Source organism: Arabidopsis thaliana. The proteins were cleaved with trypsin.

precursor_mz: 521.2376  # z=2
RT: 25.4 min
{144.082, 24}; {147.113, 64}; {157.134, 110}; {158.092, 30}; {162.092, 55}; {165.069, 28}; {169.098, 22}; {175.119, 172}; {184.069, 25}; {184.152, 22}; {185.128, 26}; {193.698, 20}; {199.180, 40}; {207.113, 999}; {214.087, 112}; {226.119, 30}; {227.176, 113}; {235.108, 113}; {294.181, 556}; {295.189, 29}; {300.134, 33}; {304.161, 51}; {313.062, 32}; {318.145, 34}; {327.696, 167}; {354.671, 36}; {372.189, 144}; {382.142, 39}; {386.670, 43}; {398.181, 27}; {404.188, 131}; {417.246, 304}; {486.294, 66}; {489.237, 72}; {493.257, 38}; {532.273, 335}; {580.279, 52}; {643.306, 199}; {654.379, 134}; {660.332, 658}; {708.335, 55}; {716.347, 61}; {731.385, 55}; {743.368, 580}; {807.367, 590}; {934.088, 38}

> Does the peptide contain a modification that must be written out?
Yes; oxidation on M3.

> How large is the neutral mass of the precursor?
From (m/z − 1.00728) × 2 we get 1040.461 Da.

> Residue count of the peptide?
Residue count: 8.

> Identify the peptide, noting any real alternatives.
SFM[Oxidation]QDLER
Estimated confidence: 99%

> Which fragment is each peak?
158.092 [y1-17], 175.119 [y1], 207.113 [a2], 235.108 [b2], 304.161 [y2], 318.145 [b3-64], 372.189 [y6-64(2+)], 382.142 [b3], 404.188 [y6(2+)], 417.246 [y3], 489.237 [precursor-64(2+)], 532.273 [y4], 643.306 [y5-17], 660.332 [y5], 743.368 [y6-64], 807.367 [y6]

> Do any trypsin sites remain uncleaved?
None present.

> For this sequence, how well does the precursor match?
The theoretical m/z is 521.2371, which gives an error of +0.9 ppm.

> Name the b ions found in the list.
b2 and b3.

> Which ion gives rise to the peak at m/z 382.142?
That's b3 at m/z 382.142, in other words the first 3 residues (SFM), charge 1+.